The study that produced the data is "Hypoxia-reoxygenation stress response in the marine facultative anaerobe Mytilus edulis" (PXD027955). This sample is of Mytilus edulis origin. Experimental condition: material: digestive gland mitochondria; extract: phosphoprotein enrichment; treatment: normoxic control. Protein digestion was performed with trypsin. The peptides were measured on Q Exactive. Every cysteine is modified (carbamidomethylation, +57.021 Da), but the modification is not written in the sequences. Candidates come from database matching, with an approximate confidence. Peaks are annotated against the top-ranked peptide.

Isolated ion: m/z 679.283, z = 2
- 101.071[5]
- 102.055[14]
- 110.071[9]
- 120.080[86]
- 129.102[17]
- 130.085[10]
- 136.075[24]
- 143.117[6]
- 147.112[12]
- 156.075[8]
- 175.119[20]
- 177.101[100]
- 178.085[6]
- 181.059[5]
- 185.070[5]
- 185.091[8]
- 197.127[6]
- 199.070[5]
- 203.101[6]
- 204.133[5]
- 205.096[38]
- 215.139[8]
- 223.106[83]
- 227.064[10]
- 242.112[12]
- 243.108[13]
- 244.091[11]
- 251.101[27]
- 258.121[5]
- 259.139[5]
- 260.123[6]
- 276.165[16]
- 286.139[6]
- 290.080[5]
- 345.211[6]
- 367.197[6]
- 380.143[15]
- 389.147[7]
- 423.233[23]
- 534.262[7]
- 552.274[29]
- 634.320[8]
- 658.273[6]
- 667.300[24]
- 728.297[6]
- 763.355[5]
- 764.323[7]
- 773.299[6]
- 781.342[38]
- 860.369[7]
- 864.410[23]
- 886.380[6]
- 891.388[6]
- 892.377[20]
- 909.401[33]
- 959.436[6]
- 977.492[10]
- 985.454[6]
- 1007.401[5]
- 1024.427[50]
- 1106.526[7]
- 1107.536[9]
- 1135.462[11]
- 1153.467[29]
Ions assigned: y1 +R (175.119); y2 +T (276.165); y3 +F (423.233); y4 +E (552.274); y5 +D (667.300); y6 +N (781.342); y7 +Q (909.401); y8 +D (1024.427); y9 +E (1153.467); b2 +GF (205.096); y2-NH3 (259.139); y4-H2O (534.262); y6-NH3 (764.323); y7-H2O (891.388); y7-NH3 (892.377); y8-NH3 (1007.401); y9-H2O (1135.462); a2 (177.101); QN internal (243.108); DQ internal (244.091); imm(Q) (101.071); imm(E) (102.055); imm(F) (120.080)
Ranked matches: {"GFEDQNDEFTR": "99%"}
Mods: none; Monoisotopic mass: 1356.5582 Da; Matched intensity: 57%; Cleavages seen: 9 of 10; Neutral mass: 1356.551 Da